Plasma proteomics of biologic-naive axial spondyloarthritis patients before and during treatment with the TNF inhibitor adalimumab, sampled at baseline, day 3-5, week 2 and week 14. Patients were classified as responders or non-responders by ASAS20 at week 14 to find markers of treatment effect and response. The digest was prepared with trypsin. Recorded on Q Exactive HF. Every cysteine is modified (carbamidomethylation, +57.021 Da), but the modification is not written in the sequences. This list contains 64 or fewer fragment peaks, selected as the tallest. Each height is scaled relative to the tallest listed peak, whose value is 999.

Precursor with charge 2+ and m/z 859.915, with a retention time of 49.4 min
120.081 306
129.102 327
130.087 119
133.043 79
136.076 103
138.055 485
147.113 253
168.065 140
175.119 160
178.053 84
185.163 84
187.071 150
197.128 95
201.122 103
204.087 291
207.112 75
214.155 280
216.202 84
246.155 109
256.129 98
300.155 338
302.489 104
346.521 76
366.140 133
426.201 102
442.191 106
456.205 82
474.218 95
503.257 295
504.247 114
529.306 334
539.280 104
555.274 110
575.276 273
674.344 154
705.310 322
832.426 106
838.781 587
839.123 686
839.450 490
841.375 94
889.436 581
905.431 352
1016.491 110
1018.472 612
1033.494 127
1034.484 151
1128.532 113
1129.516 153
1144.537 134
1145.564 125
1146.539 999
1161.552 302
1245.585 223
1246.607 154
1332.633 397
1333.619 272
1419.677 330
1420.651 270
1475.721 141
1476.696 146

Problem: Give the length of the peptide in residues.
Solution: 16 residues long.

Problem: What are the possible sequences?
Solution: DALSSVQESQVAQ(deam)Q(deam)AR
Match confidence: high

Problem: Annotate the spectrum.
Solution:
175.119 → y1
187.071 → b2
246.155 → y2
300.155 → b3
456.205 → b5-H2O
474.218 → b5
504.247 → y4
555.274 → b6-H2O
575.276 → y5
674.344 → y6
889.436 → y8
1018.472 → y9
1128.532 → y10-H2O
1129.516 → y10-NH3
1144.537 → b11
1146.539 → y10
1332.633 → y12
1419.677 → y13

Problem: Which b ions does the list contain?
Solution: b2, b3, b5 and b11.

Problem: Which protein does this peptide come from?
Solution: Apolipoprotein C-III (APOC3, P02656), residues 45 to 60.